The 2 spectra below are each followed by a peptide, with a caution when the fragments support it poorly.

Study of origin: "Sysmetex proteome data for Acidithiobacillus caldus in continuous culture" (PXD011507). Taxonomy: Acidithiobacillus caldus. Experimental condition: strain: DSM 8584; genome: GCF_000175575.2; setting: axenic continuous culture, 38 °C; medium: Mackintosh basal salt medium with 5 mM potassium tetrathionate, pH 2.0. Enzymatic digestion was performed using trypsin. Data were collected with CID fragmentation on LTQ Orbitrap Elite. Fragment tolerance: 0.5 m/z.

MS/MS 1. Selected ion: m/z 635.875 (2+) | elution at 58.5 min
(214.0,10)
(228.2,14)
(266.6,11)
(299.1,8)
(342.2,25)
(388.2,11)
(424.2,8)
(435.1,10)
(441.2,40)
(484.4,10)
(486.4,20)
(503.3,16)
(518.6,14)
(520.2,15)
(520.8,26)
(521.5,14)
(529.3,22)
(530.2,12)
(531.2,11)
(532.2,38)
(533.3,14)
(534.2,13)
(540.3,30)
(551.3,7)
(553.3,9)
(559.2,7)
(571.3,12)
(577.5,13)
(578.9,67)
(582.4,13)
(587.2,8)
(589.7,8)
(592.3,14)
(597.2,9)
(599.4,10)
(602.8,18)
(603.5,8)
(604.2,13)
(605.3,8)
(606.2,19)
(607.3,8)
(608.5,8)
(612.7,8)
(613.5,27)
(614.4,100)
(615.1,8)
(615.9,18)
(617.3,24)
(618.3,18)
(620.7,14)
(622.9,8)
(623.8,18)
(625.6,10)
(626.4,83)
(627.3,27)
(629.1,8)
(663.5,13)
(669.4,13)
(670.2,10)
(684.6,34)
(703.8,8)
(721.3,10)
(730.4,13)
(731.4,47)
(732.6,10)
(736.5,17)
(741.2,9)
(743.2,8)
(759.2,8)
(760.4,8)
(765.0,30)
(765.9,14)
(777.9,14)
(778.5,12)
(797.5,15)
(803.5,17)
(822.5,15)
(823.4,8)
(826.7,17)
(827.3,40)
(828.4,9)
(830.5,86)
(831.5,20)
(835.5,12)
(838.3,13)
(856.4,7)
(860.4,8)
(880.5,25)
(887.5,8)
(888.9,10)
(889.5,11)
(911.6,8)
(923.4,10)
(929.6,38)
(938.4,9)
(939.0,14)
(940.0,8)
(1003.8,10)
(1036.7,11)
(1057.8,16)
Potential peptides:
1) [+43.0058]-AVQVVVEDLKK (probable)
Fragment assignments:
830.5 y7
626.4 prec-H2O++
578.9 y10++
731.4 y6
441.2 b4
929.6 y8
540.3 b5
342.2 b3
529.3 y9++
831.5 y7 iso1
503.3 y4
388.2 y3
732.6 y6 iso1
214.0 b2
911.6 y8-H2O
424.2 b4-NH3

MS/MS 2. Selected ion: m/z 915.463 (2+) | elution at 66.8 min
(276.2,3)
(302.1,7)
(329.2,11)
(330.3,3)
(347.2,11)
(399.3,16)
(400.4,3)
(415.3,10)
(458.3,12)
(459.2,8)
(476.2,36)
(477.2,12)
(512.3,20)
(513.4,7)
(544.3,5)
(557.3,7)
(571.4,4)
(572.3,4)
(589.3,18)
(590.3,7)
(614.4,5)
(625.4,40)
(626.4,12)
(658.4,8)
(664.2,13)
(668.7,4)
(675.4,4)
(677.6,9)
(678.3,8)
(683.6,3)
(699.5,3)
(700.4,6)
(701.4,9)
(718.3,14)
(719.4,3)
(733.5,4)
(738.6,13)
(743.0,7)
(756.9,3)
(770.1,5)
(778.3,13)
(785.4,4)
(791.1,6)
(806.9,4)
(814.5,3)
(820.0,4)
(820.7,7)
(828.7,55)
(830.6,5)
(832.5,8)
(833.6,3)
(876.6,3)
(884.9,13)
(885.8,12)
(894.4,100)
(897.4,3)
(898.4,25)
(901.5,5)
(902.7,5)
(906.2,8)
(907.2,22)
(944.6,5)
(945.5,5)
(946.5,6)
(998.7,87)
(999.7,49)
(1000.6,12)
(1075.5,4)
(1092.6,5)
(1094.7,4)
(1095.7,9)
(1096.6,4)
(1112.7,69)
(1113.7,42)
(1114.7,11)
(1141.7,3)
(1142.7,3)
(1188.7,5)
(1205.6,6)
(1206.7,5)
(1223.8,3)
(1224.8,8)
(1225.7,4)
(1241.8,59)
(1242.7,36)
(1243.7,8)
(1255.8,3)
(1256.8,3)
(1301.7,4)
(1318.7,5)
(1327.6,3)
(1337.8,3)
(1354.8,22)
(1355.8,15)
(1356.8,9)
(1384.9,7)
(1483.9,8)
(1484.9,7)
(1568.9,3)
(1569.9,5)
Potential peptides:
1) [+43.0058]-MTAELENPYILLHDK (outside chance)
Fragment assignments:
998.7 y8
1112.7 y9
1241.8 y10
828.7 y14++
999.7 y8 iso1
1113.7 y9 iso1
625.4 y5
476.2 b4
1242.7 y10 iso1
1354.8 y11
512.3 y4
589.3 b5
399.3 y3
1355.8 y11 iso1
718.3 b6
778.3 y13++
738.6 y6
626.4 y5 iso1
477.2 b4 iso1
458.3 b4-H2O
329.2 b3-H2O
347.2 b3
701.4 b6-NH3
1095.7 y9-NH3
832.5 b7
1483.9 y12
1224.8 y10-NH3
590.3 b5 iso1
513.4 y4 iso1
1484.9 y12 iso1
700.4 b6-H2O
1205.6 b10
1206.7 b10 iso1
1318.7 b11
901.5 y7
1092.6 b9
1188.7 b10-NH3
1094.7 y9-H2O
571.4 b5-H2O
1096.6 y9-NH3 iso1
1075.5 b9-NH3
1301.7 b11-NH3
1225.7 y10-NH3 iso1
1568.9 b13
400.4 y3 iso1
719.4 b6 iso1
276.2 b2
1223.8 y10-H2O
1337.8 y11-NH3
833.6 b7 iso1